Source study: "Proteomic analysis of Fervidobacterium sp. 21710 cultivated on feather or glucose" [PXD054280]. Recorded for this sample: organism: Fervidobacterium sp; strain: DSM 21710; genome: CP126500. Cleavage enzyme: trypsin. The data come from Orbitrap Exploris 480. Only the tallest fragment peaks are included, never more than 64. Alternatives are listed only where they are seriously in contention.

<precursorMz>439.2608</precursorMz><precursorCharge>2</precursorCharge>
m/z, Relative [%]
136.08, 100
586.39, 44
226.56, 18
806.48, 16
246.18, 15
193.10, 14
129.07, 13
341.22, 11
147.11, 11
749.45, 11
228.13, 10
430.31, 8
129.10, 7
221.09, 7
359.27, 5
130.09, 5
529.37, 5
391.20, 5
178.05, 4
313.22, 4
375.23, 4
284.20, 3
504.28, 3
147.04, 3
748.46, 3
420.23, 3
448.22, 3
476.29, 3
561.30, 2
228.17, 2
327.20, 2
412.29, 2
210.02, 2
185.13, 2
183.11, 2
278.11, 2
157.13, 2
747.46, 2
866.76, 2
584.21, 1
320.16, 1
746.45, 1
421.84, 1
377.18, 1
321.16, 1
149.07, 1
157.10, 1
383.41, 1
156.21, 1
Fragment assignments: {"y(1) +K": 147.11, "y(2) +V": 246.18, "y(3) +I": 359.27, "y(4) +A": 430.31, "y(5) +V": 529.37, "y(6) +G": 586.39, "y(7) +Y": 749.45, "y(7) 2+": 375.23, "y(8) +G": 806.48, "b(2) +AG": 129.07, "b(5) +YGV": 448.22, "y(1)-H2O": 129.10, "y(1)-NH3": 130.09, "y(2)-H2O": 228.17, "y(4)-H2O": 412.29, "a(5)": 420.23, "internal-GV": 157.10, "internal-AI-CO": 157.13, "internal-AI": 185.13, "internal-GY-CO": 193.10, "internal-GY": 221.09, "internal-GVA": 228.13, "internal-GYG": 278.11, "internal-VAI": 284.20, "internal-YGV": 320.16, "internal-GVAI": 341.22, "internal-GYGV": 377.18, "internal-YGVA": 391.20, "immonium Y": 136.08}
Candidate: AGYGVAIVK (99%)
Modified residues: none | Error: +0.2 ppm | Explained intensity: 84% | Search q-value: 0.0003 | Measured neutral mass: 876.507 Da